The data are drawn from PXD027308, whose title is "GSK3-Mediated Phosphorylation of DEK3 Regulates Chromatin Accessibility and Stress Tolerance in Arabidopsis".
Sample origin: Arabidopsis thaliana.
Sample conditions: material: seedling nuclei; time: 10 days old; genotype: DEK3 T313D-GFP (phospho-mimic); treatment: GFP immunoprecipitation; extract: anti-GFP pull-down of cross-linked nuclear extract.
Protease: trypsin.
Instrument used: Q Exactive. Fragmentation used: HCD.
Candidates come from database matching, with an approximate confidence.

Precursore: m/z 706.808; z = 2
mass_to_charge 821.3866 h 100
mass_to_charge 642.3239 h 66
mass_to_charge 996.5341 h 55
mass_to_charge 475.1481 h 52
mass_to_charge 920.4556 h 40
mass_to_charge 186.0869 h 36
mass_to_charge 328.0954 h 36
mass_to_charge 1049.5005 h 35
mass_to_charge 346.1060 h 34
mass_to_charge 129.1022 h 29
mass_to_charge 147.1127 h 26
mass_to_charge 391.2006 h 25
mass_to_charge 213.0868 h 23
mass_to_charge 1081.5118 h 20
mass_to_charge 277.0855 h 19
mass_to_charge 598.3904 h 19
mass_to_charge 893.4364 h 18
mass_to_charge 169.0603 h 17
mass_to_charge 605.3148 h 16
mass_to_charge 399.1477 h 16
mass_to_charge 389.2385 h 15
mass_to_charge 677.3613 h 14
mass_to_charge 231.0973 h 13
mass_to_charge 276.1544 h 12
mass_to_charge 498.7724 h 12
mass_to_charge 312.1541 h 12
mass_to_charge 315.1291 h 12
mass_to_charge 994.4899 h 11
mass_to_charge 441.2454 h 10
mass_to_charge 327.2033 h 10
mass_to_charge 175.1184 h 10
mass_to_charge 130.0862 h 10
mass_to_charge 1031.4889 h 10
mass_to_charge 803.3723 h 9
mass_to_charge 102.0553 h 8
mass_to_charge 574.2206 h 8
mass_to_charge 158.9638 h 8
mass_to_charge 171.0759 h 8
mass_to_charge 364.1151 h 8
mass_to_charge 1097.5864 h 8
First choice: ESM[Oxidation]EVDTSELEK
ID confidence: 99%
Modified residues: oxidation on M3; Theoretical neutral mass: 1411.6025 Da; Matched intensity: 48%; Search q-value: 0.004; Neutral mass: 1411.601 Da
Peak annotations: a1 = 102.0553; y1-H2O = 129.1022; y1-NH3 = 130.0862; y1 = 147.1127; y2 = 276.1544; int M[Oxidation]E = 277.0855; b3-H2O = 346.1060; b3 = 364.1151; y3 = 389.2385; b4-H2O = 475.1481; b5-H2O = 574.2206; y5 = 605.3148; y7-H2O = 803.3723; y7 = 821.3866; y8 = 920.4556; y9-H2O = 1031.4889; y9 = 1049.5005